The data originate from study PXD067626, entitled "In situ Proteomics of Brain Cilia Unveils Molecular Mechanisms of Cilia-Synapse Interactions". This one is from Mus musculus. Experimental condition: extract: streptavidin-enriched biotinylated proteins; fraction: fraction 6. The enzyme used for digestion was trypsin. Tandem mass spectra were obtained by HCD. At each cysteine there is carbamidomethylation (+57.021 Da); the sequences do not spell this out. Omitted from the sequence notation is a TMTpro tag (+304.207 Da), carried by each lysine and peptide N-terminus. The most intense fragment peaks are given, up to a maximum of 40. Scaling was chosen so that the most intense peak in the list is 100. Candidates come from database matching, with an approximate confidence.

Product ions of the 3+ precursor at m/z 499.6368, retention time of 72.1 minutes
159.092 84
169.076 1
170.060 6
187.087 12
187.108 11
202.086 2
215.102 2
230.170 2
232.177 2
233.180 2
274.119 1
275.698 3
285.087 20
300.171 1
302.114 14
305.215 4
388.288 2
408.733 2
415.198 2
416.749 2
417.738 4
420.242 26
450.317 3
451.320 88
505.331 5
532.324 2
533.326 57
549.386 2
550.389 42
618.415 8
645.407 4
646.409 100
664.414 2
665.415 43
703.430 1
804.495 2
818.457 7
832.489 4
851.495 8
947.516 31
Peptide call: DILWDVK
Chance of being right: 99%
Formula: C58[13C]14H115N11[15N]4O18 | Monoisotopic mass: 1495.8896 Da | Bonds covered: 6 of 6 | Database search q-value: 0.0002 | Neutral mass: 1495.889 Da | Residues whose order the peaks leave open: none
Marked peaks:
y1: 451.32
y2: 550.39
y2(2+): 275.70
y3: 665.42
y4: 851.50
b1: 420.24
b2: 533.33
b3: 646.41
b4: 832.49
b5: 947.52
y4-NH3(2+): 417.74
a2: 505.33
a3: 618.42
a4: 804.50
internal-DV-CO: 187.11
internal-DV: 215.10
internal-WD-CO: 274.12
internal-LW: 300.17
internal-WD: 302.11
internal-LWD: 415.20
immonium W: 159.09
whole tag: 305.22